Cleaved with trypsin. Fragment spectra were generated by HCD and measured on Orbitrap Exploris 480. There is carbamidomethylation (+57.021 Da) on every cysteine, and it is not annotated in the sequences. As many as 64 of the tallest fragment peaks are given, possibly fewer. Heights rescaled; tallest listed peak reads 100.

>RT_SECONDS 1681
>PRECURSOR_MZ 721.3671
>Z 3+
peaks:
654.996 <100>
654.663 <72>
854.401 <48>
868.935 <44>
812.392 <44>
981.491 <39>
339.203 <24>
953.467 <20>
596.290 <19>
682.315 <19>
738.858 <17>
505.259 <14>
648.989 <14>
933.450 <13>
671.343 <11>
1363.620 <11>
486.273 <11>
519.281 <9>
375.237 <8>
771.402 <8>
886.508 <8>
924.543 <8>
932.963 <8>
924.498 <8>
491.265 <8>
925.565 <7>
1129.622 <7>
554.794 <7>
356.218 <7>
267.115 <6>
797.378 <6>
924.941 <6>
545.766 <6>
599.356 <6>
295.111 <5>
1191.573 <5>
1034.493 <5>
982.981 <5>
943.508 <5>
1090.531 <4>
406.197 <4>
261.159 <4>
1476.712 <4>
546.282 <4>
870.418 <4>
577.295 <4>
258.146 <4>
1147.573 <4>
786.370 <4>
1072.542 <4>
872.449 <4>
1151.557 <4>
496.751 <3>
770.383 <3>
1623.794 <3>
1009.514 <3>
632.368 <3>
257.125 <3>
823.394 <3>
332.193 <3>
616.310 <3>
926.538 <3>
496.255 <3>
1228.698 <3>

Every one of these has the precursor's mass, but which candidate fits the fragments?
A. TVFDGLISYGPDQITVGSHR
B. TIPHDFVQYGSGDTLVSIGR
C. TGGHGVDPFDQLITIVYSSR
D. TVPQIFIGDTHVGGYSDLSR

D, i.e. TVPQIFIGDTHVGGYSDLSR. Series b and y, matched ions: 1 for A, 0 for B, 0 for C and 18 for D.

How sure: confident
Annotated peaks: 261.159 [IF internal], 339.203 [PQI internal], 375.237 [y3], 486.273 [PQIF internal], 545.766 [y10(2+)], 577.295 [y5], 596.290 [y11(2+)], 599.356 [PQIFI internal], 654.663 [y18(3+)], 654.996 [y18(3+) iso1], 682.315 [y13(2+)], 738.858 [y14(2+)], 797.378 [y7], 812.392 [y15(2+)], 854.401 [y8], 868.935 [y16(2+)], 932.963 [y17(2+)], 953.467 [y9], 981.491 [y18(2+)], 1090.531 [y10], 1191.573 [y11], 1363.620 [y13], 1476.712 [y14], 1623.794 [y15]